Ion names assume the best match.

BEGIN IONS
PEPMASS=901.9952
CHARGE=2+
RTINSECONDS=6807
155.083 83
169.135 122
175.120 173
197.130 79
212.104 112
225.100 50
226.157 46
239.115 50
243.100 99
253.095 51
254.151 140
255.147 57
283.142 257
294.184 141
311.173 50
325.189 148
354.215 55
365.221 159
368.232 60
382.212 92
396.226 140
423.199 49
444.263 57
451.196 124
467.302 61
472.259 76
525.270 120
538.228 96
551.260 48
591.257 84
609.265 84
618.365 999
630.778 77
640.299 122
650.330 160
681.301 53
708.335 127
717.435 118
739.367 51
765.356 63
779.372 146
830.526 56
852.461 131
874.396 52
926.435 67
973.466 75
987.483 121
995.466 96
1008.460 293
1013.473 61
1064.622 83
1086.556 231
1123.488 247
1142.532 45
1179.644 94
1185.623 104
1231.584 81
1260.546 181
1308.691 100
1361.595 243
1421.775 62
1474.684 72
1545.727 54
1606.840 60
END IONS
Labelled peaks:
294.184: y2
365.221: y3
618.365: y6
717.435: y7
830.526: y8
1064.622: y10
1179.644: y11
1308.691: y12
1421.775: y13
852.461: y17 2+
197.130: b2
254.151: b3
311.173: b4
382.212: b5
739.367: b8
973.466: b10
1086.556: b11
1185.623: b12
169.135: a2
226.157: a3
354.215: a5
212.104: int(PGG)
283.142: int(PGGA)
325.189: int(PGVA)
396.226: int(PGGAL)
472.259: int(PGVAF)
525.270: int(PGGALE)
Proposed peptide: VPGGALEDSFLVPGVAFK
Estimated probability: 99%
Theoretical neutral mass: 1801.9614 Da
Precursor mass error: +8.0 ppm
Share of listed intensity explained: 51%
Bond coverage: 13 of 17
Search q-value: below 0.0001
Protein match: T-complex protein 1 subunit eta (A0A8R2APR7)
Location: 200-217
Neutral mass: 1801.976 Da
Residues the ladder does not order: S9-F10, P13-V15, F17-K18

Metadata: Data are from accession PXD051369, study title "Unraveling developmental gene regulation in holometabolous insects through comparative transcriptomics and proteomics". The biological source of the sample is Bombyx mori. Digestion: trypsin. Which instrument and fragmentation? Orbitrap Exploris 480 and HCD.